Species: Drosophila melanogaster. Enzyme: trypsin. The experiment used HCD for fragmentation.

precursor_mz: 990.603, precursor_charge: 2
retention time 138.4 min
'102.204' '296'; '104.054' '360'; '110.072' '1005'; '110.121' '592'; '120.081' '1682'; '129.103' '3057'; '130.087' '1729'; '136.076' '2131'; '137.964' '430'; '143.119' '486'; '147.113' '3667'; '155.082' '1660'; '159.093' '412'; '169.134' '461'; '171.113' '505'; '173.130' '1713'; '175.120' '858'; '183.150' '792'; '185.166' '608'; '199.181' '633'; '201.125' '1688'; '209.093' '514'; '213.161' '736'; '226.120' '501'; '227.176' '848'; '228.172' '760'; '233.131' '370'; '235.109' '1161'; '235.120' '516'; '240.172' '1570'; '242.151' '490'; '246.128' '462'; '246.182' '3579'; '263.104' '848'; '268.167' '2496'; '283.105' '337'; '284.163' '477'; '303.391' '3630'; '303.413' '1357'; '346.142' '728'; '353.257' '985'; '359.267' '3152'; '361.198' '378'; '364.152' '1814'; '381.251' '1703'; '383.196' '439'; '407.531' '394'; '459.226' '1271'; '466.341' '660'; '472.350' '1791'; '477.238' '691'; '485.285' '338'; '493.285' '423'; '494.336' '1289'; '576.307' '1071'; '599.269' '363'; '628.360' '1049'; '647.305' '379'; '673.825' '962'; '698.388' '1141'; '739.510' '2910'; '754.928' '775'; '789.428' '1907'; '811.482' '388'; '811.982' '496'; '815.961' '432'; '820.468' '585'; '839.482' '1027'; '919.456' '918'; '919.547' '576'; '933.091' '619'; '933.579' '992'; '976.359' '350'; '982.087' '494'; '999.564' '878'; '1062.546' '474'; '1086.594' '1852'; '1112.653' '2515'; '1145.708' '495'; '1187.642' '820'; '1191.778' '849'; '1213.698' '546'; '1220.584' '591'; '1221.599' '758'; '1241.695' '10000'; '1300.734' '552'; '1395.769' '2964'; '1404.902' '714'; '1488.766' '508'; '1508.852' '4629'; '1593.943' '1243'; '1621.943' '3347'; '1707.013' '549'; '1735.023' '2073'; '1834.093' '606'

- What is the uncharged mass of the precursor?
  1979.191 Da, i.e. (m/z − 1.00728) × 2.

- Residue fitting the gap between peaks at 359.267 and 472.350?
  Spacing 113.083 -> leucine or isoleucine (L/I), residue mass 113.084.

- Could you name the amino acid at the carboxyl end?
  Lysine (K).

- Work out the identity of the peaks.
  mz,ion
147.113,y1
246.182,y2
359.267,y3
472.350,y4
739.510,y7
1191.778,y11
1404.902,y13
933.091,y17 2+
263.104,b2
364.152,b3
477.238,b4
576.307,b5
789.428,b7
999.564,b9
1112.653,b10
1241.695,b11
1395.769,b13
698.388,b13 2+
1508.852,b14
754.928,b14 2+
1621.943,b15
811.482,b15 2+
1735.023,b16
1834.093,b17
129.103,y1-H2O
130.087,y1-NH3
228.172,y2-H2O
346.142,b3-H2O
459.226,b4-H2O
235.109,a2
1213.698,a11
1593.943,a15
982.087,precursor-NH3 2+
143.119,GL-CO internal
155.082,PG internal
171.113,GL internal
185.166,LV-CO internal
199.181,IL-CO internal
213.161,LV internal
227.176,IL internal
268.167,PGL internal
381.251,PGLI internal
494.336,PGLIL internal
120.081,F immonium
811.982,b15 2+ 13C

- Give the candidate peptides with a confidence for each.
  DFTLVGRPILEPGLILVK
Assignment confidence: 99%